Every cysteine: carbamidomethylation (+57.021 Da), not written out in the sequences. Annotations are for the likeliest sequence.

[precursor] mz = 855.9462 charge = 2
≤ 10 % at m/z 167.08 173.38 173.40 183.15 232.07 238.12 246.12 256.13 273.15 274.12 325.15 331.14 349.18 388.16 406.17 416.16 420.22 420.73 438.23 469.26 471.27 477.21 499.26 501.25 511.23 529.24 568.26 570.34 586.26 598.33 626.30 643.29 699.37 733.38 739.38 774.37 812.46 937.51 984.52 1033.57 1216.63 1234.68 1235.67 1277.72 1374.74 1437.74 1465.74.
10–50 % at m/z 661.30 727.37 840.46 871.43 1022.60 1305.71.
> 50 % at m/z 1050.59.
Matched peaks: 232.07 (internal-AC), 238.12 (internal-PSA-18), 246.12 (internal-CL-28), 256.13 (internal-PSA), 274.12 (internal-CL), 331.14 (internal-CLG), 388.16 (y4-18), 406.17 (y4), 416.16 (internal-PSAC), 469.26 (b8(2+)), 471.27 (a4), 477.21 (y5), 499.26 (b4), 529.24 (internal-PSACL), 570.34 (a5), 586.26 (internal-PSACLG), 598.33 (b5), 626.30 (internal-PIPSAC), 643.29 (y7-18), 661.30 (y7), 699.37 (a6), 727.37 (b6), 812.46 (a7), 840.46 (b7), 871.43 (y9), 937.51 (b8), 984.52 (y10), 1022.60 (a9), 1033.57 (b9-17), 1050.59 (b9), 1234.68 (b11), 1277.72 (a12), 1305.71 (b12), 1465.74 (b13)
Rank 1: RENVVELPIPSACLGG
Confidence in the match: confident
Modified residues: only the fixed ones
Monoisotopic mass: 1709.8771 Da
Share of listed intensity explained: 88%
Bond coverage: 9 of 15
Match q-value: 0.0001
Source protein: Uncharacterized protein (FEAC_22360, A0A0D8FUV7)
Protein positions: 390-405
Taxon: Ferrimicrobium acidiphilum
Order taken from the database: R1-V4, P10-S11, L14-G16

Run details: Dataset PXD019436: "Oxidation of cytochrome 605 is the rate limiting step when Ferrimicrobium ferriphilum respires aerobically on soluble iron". The origin of the sample is Ferrimicrobium acidiphilum DSM 19497. Experimental condition: run type: fraction series; strain: DSM 19497; material: cells; fraction: basic reverse phase fraction 10. Enzyme used for proteolysis: trypsin. Instrument: Orbitrap Fusion; fragmentation: HCD.